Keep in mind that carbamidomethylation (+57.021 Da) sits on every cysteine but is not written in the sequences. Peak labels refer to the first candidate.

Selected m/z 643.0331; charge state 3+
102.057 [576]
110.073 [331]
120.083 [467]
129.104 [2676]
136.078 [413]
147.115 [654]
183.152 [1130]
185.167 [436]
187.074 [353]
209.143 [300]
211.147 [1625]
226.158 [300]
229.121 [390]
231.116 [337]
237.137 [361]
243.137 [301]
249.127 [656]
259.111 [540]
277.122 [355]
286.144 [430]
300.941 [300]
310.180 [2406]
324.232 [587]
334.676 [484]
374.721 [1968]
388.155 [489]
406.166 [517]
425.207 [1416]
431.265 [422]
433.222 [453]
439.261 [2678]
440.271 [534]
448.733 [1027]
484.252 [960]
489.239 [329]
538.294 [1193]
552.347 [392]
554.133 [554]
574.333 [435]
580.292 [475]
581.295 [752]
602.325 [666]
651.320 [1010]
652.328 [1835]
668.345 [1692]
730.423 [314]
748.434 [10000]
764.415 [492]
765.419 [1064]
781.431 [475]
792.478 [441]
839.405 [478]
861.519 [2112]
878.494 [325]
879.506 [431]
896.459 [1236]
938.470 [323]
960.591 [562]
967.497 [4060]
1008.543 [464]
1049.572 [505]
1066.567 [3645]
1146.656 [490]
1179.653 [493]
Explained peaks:
mz,ion
147.12,y1+
310.18,y2+
425.21,y3+
538.29,y4+
748.43,y6+
374.72,y6++
861.52,y7+
431.27,y7++
960.59,y8+
1146.66,y10+
226.16,b2+
668.35,b6+
334.68,b6++
781.43,b7+
896.46,b8+
448.73,b8++
967.50,b9+
484.25,b9++
1066.57,b10+
1179.65,b11+
129.10,y1-H2O+
730.42,y6-H2O+
651.32,b6-NH3+
183.15,int. LP-CO
187.07,int. DA
211.15,int. LP
229.12,int. ID
243.14,int. EI
286.14,int. DAV
324.23,int. LPL
439.26,int. PLID
602.33,int. PLIDY
102.06,imm. E
136.08,imm. Y
Peptide call: KPAQNEIDAVLPLIDYK
Posterior probability: 99%
Other contenders: n/a
Modifications: none
Elemental formula: C88H143N21O27
Share of listed intensity explained: 76%
Backbone bonds with an ion: 11 of 16
Observed mass: 1926.077 Da
Likely interfering peptide: EFELIAFGNSR (2+), giving b2+ 277.12, b3+ 406.17, y4+ 433.22, y5+ 580.29, y7+ 764.42

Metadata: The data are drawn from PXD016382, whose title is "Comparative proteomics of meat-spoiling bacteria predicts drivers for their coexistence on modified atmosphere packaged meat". Recorded for this sample: material: bacterial cells; medium: meat simulation medium; time: exponential growth phase. The digesting enzyme was trypsin. The instrument was Q Exactive HF-X, and the fragmentation method was HCD.